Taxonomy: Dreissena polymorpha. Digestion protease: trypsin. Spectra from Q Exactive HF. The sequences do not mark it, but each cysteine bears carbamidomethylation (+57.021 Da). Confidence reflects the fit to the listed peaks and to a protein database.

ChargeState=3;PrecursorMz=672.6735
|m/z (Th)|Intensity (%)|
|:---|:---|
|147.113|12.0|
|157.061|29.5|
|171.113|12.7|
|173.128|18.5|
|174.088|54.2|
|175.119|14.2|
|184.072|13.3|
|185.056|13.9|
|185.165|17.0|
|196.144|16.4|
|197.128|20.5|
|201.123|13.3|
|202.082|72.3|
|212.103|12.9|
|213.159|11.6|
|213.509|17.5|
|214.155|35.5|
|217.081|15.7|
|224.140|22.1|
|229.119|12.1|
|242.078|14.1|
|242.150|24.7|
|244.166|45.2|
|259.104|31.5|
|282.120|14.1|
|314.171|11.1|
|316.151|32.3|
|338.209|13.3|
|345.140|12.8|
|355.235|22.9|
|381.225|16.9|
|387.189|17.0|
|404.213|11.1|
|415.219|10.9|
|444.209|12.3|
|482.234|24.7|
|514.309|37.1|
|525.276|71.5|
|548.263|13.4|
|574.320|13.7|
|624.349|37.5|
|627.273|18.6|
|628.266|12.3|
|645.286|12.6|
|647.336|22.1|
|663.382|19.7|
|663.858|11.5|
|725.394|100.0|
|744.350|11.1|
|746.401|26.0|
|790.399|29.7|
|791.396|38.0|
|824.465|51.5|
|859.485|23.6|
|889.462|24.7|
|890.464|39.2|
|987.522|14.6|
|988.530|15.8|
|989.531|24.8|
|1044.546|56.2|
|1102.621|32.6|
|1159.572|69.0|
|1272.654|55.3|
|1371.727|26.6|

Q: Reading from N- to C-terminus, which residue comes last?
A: Lysine (K).

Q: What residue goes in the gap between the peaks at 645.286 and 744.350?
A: The spacing comes out at 99.064. That corresponds to valine (V), residue mass 99.068.

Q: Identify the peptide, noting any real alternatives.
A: {"NSGATDVVLDGYVTVGSHPK": 0.99}

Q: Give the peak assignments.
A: 147.113 -> y1; 173.128 -> internal VT-CO; 174.088 -> a2; 184.072 -> b2-H2O; 185.056 -> b2-NH3; 185.165 -> internal VL-CO; 201.123 -> internal VT; 202.082 -> b2; 213.159 -> internal VL; 217.081 -> internal TD; 229.119 -> internal LD; 242.078 -> b3-NH3; 244.166 -> y2; 259.104 -> b3; 282.120 -> internal GSH; 314.171 -> internal DVV; 316.151 -> internal TDV; 345.140 -> internal GATD; 381.225 -> y3; 387.189 -> internal ATDV; 415.219 -> internal TDVV; 525.276 -> y5; 624.349 -> y6; 627.273 -> b7-H2O; 628.266 -> b7-NH3; 645.286 -> b7; 725.394 -> y7; 744.350 -> b8; 824.465 -> y8; 987.522 -> y9; 988.530 -> y9+i; 1044.546 -> y10; 1159.572 -> y11; 1272.654 -> y12; 1371.727 -> y13

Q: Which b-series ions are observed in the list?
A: b2, b3, b7 and b8.